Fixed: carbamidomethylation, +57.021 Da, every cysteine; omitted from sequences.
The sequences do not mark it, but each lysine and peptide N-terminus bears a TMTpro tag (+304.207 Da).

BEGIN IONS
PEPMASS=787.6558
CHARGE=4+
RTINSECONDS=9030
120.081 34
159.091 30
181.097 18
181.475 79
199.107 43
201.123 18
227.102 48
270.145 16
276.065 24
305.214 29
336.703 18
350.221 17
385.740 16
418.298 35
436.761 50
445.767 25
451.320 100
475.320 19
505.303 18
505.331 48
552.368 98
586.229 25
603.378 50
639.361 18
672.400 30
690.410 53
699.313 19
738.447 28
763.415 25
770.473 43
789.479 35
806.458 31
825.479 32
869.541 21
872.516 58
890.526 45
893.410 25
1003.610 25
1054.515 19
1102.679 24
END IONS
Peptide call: LGQSVTLVCDADGFPEPTMSWTK
Estimated probability: 99%
Modifications: only the fixed ones; Chemical formula: C127[13C]14H221N29[15N]4O43S2; Calculated monoisotopic mass: 3146.5914 Da; Matched intensity: 63%; Bonds covered: 12 of 22; Source protein: Neural cell adhesion molecule 1 (Ncam1, P13595); Position in protein: 227-249; Observed mass: 3146.594 Da; Termini: one end was not made by the enzyme
Peak identities: y1 (451.320), y2 (552.368), y3 (738.447), y4 (825.479), b1 (418.298), b2 (475.320), b3 (603.378), b4 (690.410), b5 (789.479), b6 (890.526), b7 (1003.610), b8 (1102.679), b4-H2O (672.400), b6-H2O (872.516), int(PT-H2O) (181.097), int(PT) (199.107), int(VT) (201.123), int(PE) (227.102), int(CD) (276.065), immonium F (120.081), immonium W (159.091), cleaved tag (305.214)

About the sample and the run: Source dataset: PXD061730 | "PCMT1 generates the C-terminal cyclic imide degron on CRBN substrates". The study's record names Homo sapiens and Mus musculus. Experimental condition: run type: fraction series; material: hippocampus; tmt channels: wild type and Crbn knockout mice (4 each); fraction: 14. Proteins were digested with trypsin. Spectra from Orbitrap Eclipse, fragmentation method HCD.